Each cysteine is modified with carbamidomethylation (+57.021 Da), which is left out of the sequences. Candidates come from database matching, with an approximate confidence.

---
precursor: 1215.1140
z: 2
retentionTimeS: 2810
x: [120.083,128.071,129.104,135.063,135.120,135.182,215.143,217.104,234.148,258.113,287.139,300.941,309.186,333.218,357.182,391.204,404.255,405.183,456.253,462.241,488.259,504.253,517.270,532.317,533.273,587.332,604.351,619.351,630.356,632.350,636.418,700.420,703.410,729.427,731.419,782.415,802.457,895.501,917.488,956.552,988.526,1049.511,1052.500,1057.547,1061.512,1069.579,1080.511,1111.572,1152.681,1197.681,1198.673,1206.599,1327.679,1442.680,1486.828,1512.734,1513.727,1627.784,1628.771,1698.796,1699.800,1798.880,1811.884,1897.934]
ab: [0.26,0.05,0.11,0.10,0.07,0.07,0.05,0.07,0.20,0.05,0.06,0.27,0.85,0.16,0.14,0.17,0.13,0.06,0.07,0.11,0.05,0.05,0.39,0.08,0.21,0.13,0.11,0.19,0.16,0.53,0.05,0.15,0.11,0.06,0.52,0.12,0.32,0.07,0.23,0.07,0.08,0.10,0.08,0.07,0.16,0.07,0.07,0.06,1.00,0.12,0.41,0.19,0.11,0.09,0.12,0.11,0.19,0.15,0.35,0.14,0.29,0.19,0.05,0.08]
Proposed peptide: KFDAAVVAN[Deamidated]ADNTSELYSQAVSK [0.90] / KFDAAVVANADN[Deamidated]TSELYSQAVSK [0.10]
PTMs: deamidation on N9
Chemical formula: C105H165N27O39
Monoisotopic mass: 2428.1758 Da
Error: +15.5 ppm
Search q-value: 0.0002
Source protein: Small ribosomal subunit protein bS20 (rpsT, A0A1D2LFN6)
Species: Brochothrix thermosphacta
Neutral mass: 2428.213 Da
Identified fragments (first sequence): 120.083 is immonium F | 129.104 is y1-H2O | 234.148 is y2 | 258.113 is internal DAA | 287.139 is internal SQA | 333.218 is y3 | 357.182 is internal DAAV | 391.204 is b3 | 404.255 is y4 | 405.183 is internal FDAA | 462.241 is b4 | 532.317 is y5 | 533.273 is b5 | 604.351 is a6 | 619.351 is y6 | 632.350 is b6 | 731.419 is b7 | 782.415 is y7 | 802.457 is b8 | 895.501 is y8 | 917.488 is b9 | 988.526 is b10 | 1111.572 is y10 | 1206.599 is prec-NH3(2+) | 1512.734 is y14 | 1513.727 is y14 13C | 1627.784 is y15 | 1698.796 is y16

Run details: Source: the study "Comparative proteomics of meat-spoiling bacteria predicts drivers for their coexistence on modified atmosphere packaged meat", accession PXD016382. Sample details: material: bacterial cells; medium: meat simulation medium; time: exponential growth phase. Cleavage enzyme: trypsin. Run on Q Exactive HF-X, fragmented with HCD.